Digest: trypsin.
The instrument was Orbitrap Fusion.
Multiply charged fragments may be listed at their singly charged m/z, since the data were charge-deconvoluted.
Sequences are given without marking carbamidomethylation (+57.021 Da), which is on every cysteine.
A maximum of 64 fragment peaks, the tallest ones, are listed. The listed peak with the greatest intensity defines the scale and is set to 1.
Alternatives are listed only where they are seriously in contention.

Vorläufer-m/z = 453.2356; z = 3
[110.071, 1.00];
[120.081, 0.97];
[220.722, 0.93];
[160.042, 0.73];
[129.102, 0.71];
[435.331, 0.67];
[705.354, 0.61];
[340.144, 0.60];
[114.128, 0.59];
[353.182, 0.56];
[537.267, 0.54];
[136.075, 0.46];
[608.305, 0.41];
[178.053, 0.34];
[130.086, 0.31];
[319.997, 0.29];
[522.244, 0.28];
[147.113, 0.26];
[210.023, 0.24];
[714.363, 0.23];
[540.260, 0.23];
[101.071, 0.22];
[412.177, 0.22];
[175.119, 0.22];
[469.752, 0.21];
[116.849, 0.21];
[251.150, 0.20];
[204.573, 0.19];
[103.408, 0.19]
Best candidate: MAHLSLPADQFK 0.99
Modified residues: none
Formula: C61H96N16O17S
Calculated monoisotopic mass: 1356.6860 Da
Mass error: -0.8 ppm
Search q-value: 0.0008
Matched peaks:
- 101.071: immonium Q
- 110.071: immonium H
- 120.081: immonium F
- 129.102: y1-H2O
- 130.086: y1-NH3
- 147.113: y1
- 251.150: int(HL)
- 340.144: b3
- 353.182: y6 2+
- 522.244: b5-H2O
- 537.267: y4
- 540.260: b5
- 608.305: y5
- 705.354: y6